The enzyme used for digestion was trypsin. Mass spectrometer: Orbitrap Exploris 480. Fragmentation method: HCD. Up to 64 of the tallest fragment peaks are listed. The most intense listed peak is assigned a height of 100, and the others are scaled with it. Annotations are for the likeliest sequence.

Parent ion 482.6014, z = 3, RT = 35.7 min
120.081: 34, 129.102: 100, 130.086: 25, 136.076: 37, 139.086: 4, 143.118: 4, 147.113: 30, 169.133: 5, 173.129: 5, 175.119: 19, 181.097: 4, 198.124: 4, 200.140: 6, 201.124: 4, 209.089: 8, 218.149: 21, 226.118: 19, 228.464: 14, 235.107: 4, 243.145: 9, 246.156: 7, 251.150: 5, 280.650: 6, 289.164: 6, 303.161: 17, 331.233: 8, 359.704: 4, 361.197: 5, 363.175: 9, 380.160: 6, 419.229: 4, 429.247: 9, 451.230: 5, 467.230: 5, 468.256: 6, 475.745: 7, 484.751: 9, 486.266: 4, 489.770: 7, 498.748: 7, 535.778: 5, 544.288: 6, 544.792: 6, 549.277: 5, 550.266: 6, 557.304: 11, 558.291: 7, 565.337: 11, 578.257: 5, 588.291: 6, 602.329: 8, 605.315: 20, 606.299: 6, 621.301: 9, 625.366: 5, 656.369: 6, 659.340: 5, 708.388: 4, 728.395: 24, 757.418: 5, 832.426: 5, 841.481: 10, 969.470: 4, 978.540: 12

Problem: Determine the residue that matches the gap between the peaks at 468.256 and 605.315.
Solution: The two peaks differ by 137.059; this matches histidine (H), residue mass 137.059.

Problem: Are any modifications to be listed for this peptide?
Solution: No, nothing to report.

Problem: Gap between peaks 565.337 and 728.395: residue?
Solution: Peak-to-peak difference 163.058; matches tyrosine (Y), residue mass 163.063.

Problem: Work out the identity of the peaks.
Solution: y(1) (147.113); y(2) (218.149); y(3) (331.233); y(5) (565.337); y(6) (728.395); y(7) (841.481); y(8) (978.540); y(8)²⁺ (489.770); y(10)²⁺ (602.329); b(2) (243.145); b(4) (468.256); b(5) (605.315); b(5)²⁺ (303.161); b(6)²⁺ (359.704); b(8)²⁺ (484.751); y(1)-H2O (129.102); y(1)-NH3 (130.086); y(2)-H2O (200.140); y(2)-NH3 (201.124); y(9)-H2O²⁺ (544.792); b(2)-NH3 (226.118); b(4)-NH3 (451.230); b(5)-NH3 (588.291); b(8)-H2O²⁺ (475.745); b(9)-H2O²⁺ (549.277); int SF (235.107); int HL (251.150); int PQH (363.175); int SFIA (419.229); F immonium (120.081); Y immonium (136.076)

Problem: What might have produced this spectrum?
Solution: KNPQHLYSFIAK
Probability correct: 0.99
Next best: n/a

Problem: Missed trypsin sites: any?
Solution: Missed cleavages: 1; C-terminal to K1.